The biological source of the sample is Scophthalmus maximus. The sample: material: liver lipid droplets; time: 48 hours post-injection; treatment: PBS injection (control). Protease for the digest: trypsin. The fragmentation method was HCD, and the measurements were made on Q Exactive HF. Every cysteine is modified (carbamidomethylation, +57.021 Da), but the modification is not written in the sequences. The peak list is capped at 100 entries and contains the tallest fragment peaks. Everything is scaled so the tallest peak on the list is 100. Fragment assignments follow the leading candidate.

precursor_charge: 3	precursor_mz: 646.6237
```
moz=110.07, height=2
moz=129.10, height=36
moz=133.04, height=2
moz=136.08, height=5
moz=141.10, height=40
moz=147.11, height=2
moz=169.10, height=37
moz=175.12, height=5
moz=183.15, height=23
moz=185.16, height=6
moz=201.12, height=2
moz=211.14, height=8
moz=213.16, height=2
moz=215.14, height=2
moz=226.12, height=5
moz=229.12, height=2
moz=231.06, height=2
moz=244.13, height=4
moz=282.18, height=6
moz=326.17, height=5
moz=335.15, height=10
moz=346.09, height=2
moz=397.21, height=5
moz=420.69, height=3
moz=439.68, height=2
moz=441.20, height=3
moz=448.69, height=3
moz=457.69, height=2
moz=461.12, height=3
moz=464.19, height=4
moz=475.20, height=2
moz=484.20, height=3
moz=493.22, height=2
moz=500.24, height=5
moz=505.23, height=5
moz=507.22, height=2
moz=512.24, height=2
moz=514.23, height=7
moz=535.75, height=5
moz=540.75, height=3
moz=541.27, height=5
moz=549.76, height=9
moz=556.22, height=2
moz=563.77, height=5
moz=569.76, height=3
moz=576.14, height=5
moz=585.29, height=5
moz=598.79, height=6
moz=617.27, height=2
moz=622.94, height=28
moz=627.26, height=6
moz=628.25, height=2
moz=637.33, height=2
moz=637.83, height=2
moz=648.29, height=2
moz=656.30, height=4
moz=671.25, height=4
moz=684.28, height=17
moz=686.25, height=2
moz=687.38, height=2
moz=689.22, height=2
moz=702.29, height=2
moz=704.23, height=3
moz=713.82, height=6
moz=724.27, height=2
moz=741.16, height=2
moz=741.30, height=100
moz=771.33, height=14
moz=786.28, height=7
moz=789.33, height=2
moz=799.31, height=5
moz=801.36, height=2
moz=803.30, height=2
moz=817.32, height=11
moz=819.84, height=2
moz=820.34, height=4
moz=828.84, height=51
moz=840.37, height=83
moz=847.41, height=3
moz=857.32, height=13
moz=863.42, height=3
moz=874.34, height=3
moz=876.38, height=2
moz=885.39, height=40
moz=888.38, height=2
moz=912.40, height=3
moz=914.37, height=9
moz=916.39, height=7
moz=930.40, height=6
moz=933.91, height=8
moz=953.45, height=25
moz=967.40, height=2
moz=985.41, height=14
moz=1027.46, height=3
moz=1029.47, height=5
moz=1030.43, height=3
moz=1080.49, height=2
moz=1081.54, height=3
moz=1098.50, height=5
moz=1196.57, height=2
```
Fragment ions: immonium C(cam) = 133.04 | immonium Y = 136.08 | a2 = 141.10 | b2 = 169.10 | y1 = 175.12 | internal-PI-28 = 183.15 | internal-IV-28 = 185.16 | internal-ID-28 = 201.12 | internal-PI = 211.14 | internal-IV = 213.16 | internal-ID = 229.12 | internal-DD = 231.06 | internal-DK = 244.13 | b3 = 282.18 | internal-PID = 326.17 | y2 = 335.15 | internal-DDD = 346.09 | b4 = 397.21 | y7^2 = 420.69 | internal-PIDD = 441.20 | internal-DDDD = 461.12 | y3 = 464.19 | b9-18^2 = 484.20 | b5 = 512.24 | b10-18^2 = 540.75 | y9^2 = 541.27 | internal-PIDDD = 556.22 | y10^2 = 598.79 | y16^3 = 622.94 | b6 = 627.26 | b13^2 = 656.30 | internal-PIDDDD = 671.25 | y5 = 684.28 | y12^2 = 713.82 | y6 = 741.30 | y13^2 = 771.33 | y14-18^2 = 819.84 | y14-17^2 = 820.34 | y14^2 = 828.84 | y7 = 840.37 | b8 = 857.32 | y15-18^2 = 876.38 | y15^2 = 885.39 | y16^2 = 933.91 | y8 = 953.45 | b9-18 = 967.40 | b9 = 985.41 | b10-18 = 1080.49 | y9 = 1081.54 | b10 = 1098.50 | y10 = 1196.57
Proposed peptides:
1) APIDDDDDKIVGGYECR (prob. 0.99)
Molecular formula: C80H124N22O32S; Precursor error: +1.0 ppm; Share of listed intensity explained: 75%; Backbone bonds with an ion: 16 of 16; Precursor neutral mass: 1936.849 Da; Cleavage: one end was not made by the enzyme; Residues whose order the peaks leave open: none